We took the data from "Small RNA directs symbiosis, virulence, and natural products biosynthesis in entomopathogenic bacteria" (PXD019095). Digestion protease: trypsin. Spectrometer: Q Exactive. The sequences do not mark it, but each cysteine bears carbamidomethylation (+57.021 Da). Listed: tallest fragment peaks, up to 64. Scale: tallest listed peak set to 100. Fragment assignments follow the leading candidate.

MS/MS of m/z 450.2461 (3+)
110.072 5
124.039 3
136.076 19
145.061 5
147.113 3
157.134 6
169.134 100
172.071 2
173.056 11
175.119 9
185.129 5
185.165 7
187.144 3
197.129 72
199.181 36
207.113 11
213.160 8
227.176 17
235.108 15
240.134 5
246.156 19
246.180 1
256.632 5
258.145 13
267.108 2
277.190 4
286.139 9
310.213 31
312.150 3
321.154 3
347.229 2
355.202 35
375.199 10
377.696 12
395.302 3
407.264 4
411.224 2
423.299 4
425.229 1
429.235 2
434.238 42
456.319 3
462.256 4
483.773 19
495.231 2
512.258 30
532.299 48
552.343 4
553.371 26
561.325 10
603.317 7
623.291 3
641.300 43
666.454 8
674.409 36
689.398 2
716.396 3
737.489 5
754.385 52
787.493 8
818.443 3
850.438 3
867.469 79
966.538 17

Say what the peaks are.
H immonium 110.072, a2 145.061, internal-PV-28 169.134, b2 173.056, y1 175.119, internal-VL-28 185.165, internal-PV 197.129, internal-VL 213.160, y2 246.156, y4^2 256.632, a3 258.145, internal-EH 267.108, b3 286.139, internal-IPV 310.213, y5-18^2 312.150, y5^2 321.154, y9^3 355.202, y3 375.199, y6^2 377.696, internal-IPVL 423.299, y7-18^2 425.229, y7^2 434.238, y8^2 483.773, y4-17 495.231, y4 512.258, y9^2 532.299, internal-PVLLE 552.343, y5-18 623.291, y5 641.300, internal-PVLLEH 689.398, y6 754.385, y7-17 850.438, y7 867.469, y8 966.538

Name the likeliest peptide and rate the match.
DGIPVLLEHEAR
How sure: very strong
Probable co-eluting peptide: LLLVDTVK, charge 2, m/z 450.79; its peaks: y1 147.113, b2 227.176, y2 246.180, y3 347.229, y4 462.256, y5 561.325, y6 674.409, y7 787.493